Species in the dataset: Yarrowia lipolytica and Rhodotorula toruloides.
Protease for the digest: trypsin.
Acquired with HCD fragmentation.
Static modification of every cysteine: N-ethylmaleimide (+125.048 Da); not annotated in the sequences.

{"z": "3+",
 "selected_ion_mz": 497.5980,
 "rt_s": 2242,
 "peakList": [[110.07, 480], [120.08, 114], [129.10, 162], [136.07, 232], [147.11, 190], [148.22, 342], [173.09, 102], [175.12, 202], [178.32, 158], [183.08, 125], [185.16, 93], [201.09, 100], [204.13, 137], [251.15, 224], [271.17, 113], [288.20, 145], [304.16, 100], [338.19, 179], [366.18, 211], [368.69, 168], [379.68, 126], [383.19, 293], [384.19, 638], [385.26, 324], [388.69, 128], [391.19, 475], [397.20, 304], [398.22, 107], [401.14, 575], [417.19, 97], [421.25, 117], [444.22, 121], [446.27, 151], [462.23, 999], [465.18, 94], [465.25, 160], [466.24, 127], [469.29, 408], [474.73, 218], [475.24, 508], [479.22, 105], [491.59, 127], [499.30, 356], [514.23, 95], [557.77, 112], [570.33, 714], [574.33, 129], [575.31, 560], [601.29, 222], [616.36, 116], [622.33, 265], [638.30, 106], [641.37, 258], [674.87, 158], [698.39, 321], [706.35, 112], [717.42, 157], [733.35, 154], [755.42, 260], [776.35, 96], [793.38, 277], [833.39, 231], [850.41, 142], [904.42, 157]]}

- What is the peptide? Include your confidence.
  1) HLLGSNNGGAANPLR (high)

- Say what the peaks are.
  - 175.12: y1
- 288.20: y2
- 385.26: y3
- 499.30: y4
- 570.33: y5
- 641.37: y6
- 698.39: y7
- 755.42: y8
- 251.15: b2
- 421.25: b4
- 622.33: b6
- 368.69: b7++
- 397.20: b8++
- 850.41: b9
- 271.17: y2-NH3
- 776.35: b8-NH3
- 388.69: b8-NH3++
- 833.39: b9-NH3
- 417.19: b9-NH3++
- 904.42: b10-NH3
- 491.59: precursor-H2O+++
- 110.07: Imm-H

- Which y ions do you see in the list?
  y1, y2, y3, y4, y5, y6, y7 and y8.

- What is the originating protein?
  DNA polymerase eta (Rt10032_c09g4021, A0A511KKM7, Rhodotorula toruloides), residues 89 to 103; the same sequence is also encoded elsewhere (other genes: 2).